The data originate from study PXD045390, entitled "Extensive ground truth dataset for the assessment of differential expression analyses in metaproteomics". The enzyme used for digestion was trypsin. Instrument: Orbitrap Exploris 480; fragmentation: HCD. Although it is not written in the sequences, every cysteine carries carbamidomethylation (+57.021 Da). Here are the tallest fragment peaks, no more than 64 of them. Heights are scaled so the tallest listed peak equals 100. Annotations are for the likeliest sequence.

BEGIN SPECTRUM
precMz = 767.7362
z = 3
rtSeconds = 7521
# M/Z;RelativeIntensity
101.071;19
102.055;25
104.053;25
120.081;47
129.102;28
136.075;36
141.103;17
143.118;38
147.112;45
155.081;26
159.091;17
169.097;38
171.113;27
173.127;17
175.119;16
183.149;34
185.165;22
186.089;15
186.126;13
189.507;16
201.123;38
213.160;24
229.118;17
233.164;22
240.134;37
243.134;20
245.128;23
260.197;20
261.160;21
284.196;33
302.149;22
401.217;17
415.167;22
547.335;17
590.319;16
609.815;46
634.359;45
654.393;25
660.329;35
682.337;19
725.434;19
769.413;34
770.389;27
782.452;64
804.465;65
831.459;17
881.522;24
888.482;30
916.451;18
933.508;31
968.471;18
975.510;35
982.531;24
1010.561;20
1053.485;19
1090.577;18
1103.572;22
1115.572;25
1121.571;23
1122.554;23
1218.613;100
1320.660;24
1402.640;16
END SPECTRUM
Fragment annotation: 147.112 (y1), 260.197 (y2), 547.335 (y5), 634.359 (y6), 804.465 (y8), 933.508 (y9), 1121.571 (y11), 1218.613 (y12), 609.815 (y12^2), 660.329 (y13^2), 171.113 (b2), 284.196 (b3), 770.389 (b7), 982.531 (b9), 129.102 (y1-H2O), 1103.572 (y11-H2O), 143.118 (a2), 415.167 (int(PGME)), 102.055 (imm E), 104.053 (imm M), 159.091 (imm W)
Candidate: GLIEGNWLVTPGMEGLSGMVIK
Match confidence: very strong
Other candidates: n/a
Mods: none; Formula: C103H169N25O30S2; Intensity explained: 41%; Bonds covered: 12 of 21; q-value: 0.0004; Neutral mass: 2300.187 Da